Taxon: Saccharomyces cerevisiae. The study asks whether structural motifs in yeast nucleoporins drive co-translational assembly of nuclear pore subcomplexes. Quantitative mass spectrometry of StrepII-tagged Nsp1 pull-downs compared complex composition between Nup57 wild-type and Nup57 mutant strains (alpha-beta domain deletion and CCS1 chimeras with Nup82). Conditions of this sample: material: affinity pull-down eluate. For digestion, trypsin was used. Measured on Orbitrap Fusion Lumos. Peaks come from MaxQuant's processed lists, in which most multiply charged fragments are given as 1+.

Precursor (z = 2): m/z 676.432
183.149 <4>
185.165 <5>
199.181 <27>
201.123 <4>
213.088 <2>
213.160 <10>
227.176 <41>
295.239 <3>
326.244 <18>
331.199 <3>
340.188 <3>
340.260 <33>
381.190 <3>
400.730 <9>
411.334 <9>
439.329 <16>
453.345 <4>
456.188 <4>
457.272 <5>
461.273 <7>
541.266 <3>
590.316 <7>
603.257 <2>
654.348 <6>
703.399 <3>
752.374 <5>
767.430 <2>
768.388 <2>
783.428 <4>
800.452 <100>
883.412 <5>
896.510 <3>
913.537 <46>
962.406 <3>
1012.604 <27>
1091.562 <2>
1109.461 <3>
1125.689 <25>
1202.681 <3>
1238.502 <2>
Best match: LLLVLPIESNLK (99%)
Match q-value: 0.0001; Protein match: Inhibitory regulator protein IRA1 (IRA1, P18963); Protein positions: 27-38; Observed mass: 1350.849 Da; Order not fixed by the main ion series: S9-K12
Peak annotations: y4+ = 461.27; y5+ = 590.32; y6+ = 703.40; y7+ = 800.45; y7++ = 400.73; y8+ = 913.54; y8++ = 457.27; y9+ = 1012.60; y10+ = 1125.69; b2+ = 227.18; b3+ = 340.26; b4+ = 439.33; y7-NH3+ = 783.43; y8-NH3+ = 896.51; a2+ = 199.18; a4+ = 411.33; int. LV-CO = 185.17; int. LV = 213.16; int. LLV = 326.24; int. PIE = 340.19; int. PIESN = 541.27; int. PIESNL = 654.35